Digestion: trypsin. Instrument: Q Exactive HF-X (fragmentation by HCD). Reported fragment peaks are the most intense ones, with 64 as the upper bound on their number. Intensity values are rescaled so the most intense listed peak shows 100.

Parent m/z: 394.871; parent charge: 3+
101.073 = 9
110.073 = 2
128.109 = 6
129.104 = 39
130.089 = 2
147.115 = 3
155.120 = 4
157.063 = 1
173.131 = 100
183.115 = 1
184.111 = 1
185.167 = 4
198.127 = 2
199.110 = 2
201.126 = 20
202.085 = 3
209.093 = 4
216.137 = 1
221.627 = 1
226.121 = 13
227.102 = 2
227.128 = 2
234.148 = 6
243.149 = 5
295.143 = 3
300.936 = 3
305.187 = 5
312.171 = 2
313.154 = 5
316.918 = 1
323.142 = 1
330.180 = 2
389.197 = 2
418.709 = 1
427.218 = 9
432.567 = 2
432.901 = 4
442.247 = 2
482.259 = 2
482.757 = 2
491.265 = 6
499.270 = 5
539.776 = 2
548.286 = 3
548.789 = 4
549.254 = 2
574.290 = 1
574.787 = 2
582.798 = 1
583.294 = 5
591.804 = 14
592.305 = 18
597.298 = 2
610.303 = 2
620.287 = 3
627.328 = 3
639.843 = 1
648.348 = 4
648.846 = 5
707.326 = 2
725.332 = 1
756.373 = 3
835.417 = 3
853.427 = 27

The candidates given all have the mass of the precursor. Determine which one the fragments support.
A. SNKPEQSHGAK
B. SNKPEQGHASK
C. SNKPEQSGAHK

Result: B, SNKPEQGHASK.

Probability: 99%
Peak labels:
129.104  y1-H2O
853.427  y8
592.305  parent²⁺+i
591.804  parent²⁺
101.073  imm(Q)
427.218  y8²⁺
234.148  y2
491.265  y9²⁺
313.154  b3-NH3
499.270  y5
305.187  y3
548.789  y10²⁺+i
620.287  int. PEQGHA
202.085  b2
147.115  y1
627.328  y6
548.286  y10²⁺
835.417  y8-H2O
756.373  y7
389.197  parent-NH3³⁺
610.303  y6-NH3
110.073  imm(H)
482.757  y9-NH3²⁺
330.180  b3
482.259  y9-H2O²⁺
312.171  b3-H2O
130.089  y1-NH3
442.247  y4
539.776  y10-NH3²⁺
216.137  y2-H2O
221.627  y4²⁺